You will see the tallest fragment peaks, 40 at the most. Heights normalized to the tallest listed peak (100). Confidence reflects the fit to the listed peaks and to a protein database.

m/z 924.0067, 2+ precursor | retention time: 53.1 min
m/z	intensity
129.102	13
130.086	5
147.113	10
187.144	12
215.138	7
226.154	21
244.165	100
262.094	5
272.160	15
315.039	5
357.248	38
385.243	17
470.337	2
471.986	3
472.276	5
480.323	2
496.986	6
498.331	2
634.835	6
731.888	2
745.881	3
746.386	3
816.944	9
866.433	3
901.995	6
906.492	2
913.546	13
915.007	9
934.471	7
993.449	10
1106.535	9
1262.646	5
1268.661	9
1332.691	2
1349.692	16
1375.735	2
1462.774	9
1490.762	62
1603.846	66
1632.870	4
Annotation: [(147.113, "y1"), (244.165, "y2"), (357.248, "y3"), (472.276, "y4"), (934.471, "y8"), (1262.646, "y11"), (1349.692, "y12"), (1462.774, "y13"), (731.888, "y13++"), (1632.870, "y15"), (816.944, "y15++"), (215.138, "b2"), (272.160, "b3"), (385.243, "b4"), (498.331, "b5"), (913.546, "b9"), (1375.735, "b13"), (1490.762, "b14"), (745.881, "b14++"), (1603.846, "b15"), (129.102, "y1-H2O"), (130.086, "y1-NH3"), (226.154, "y2-H2O"), (187.144, "a2"), (915.007, "prec-H2O++"), (746.386, "b14++ 13C")]
Top hit: TLGLISTARPSFMDLPK
Confidence: 0.99
Mods: none
Molecular formula: C83H139N21O24S
Calculated monoisotopic mass: 1846.0023 Da
Error: -1.8 ppm
Share of listed intensity explained: 87%
Bonds covered: 10 of 16
Source protein: F-box/LRR-repeat protein 3 (FBXL3, Q9UKT7)
Taxon: Homo sapiens
Precursor neutral mass: 1845.999 Da
Order taken from the database: T1-L2, T7-R9, P10-M13

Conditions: Biological source: Homo sapiens. Cleavage enzyme: trypsin. The experiment used HCD for fragmentation.